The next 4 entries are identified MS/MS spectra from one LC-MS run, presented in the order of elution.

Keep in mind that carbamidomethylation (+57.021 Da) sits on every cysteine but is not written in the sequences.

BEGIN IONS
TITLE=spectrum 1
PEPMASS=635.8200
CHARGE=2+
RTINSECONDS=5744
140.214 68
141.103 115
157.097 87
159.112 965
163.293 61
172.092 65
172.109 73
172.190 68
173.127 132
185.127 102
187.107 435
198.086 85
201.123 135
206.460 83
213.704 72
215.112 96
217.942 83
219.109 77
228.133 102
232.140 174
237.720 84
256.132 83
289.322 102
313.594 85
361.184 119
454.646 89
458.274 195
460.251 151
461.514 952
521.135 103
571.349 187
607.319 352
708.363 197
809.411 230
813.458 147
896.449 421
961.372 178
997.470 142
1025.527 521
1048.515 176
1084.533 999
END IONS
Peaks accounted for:
232.14 y2 +GR
361.18 y3 +Q(deam)
460.25 y4 +V
607.32 y5 +F
708.36 y6 +T
809.41 y7 +T
896.45 y8 +S
1084.53 y10 +ST
187.11 b2 +SV
215.11 y2-17
256.13 b3-18
159.11 a2
Best match: SVSTSTTFVQ(deam)GR
Confidence: firm
Formula: C53H87N15O21; Precursor neutral mass: 1269.625 Da

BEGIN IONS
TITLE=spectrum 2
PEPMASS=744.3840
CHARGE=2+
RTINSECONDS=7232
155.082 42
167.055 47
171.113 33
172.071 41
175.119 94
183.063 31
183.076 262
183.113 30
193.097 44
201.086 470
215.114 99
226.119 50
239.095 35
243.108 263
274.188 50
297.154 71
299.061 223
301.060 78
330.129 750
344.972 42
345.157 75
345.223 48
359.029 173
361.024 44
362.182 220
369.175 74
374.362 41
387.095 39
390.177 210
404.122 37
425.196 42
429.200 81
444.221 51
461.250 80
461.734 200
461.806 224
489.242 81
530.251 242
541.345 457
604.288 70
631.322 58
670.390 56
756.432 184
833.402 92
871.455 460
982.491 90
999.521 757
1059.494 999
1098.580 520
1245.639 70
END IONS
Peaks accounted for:
175.12 y1 +R
274.19 y2 +V
345.22 y3 +A
541.35 y5 +PV
756.43 y7 +SQ
871.46 y8 +N(deam)
999.52 y9 +Q
1098.58 y10 +V
1245.64 y11 +F
172.07 b3 +GGG
243.11 b4 +A
390.18 b5 +F
489.24 b6 +V
982.49 y9-17
215.11 a4
362.18 a5
461.25 a6
Best match: GGGAFVQN(deam)SQPVAVR
Confidence: good
Could also be: GGGAFVQNSQ(deam)PVAVR - speculative
Formula: C64H102N20O21; Precursor neutral mass: 1486.753 Da

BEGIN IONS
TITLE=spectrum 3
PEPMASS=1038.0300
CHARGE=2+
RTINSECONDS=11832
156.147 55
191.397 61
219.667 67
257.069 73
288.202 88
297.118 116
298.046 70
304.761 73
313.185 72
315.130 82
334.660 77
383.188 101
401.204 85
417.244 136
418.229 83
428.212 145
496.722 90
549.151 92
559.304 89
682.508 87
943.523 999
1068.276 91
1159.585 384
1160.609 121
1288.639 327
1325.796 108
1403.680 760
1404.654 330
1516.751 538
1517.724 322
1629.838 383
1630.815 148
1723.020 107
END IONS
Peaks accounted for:
288.20 y2 +IR
417.24 y3 +Q(deam)
943.52 y8
1159.59 y10 +SE
1288.64 y11 +E
1403.68 y12 +D
1516.75 y13 +I
1629.84 y14 +L
559.30 b6
315.13 b4-18
428.21 b5-18
Best match: ASSSILIDESEPTTNIQ(deam)IR
Confidence: good
Formula: C87H147N23O35; Precursor neutral mass: 2074.045 Da

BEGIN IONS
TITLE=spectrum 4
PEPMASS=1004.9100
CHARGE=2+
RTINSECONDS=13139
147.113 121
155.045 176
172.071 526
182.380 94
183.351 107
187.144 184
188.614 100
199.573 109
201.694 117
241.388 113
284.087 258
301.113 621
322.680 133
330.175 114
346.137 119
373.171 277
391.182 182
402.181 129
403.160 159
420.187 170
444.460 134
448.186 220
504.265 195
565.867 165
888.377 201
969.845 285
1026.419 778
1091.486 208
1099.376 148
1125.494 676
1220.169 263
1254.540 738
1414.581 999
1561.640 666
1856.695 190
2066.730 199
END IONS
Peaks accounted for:
147.11 y1 +K
391.18 y3 +Q(deam)D
504.27 y4 +I
1026.42 y8
1125.49 y9 +V
1254.54 y10 +E
1414.58 y11 +C
1561.64 y12 +F
172.07 b2 +GN
301.11 b3 +E
448.19 b4 +F
373.17 y3-18
155.05 b2-17
284.09 b3-17
420.19 a4
Best match: GNEFFCEVDEDYIQ(deam)DK
Confidence: firm
Formula: C87H121N19O34S; Precursor neutral mass: 2007.805 Da

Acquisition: Sample: Homo sapiens. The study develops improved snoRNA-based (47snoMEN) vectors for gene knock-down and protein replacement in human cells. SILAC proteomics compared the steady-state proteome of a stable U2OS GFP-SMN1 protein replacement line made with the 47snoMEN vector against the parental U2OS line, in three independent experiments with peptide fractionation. Digestion: trypsin. Fragmented by HCD.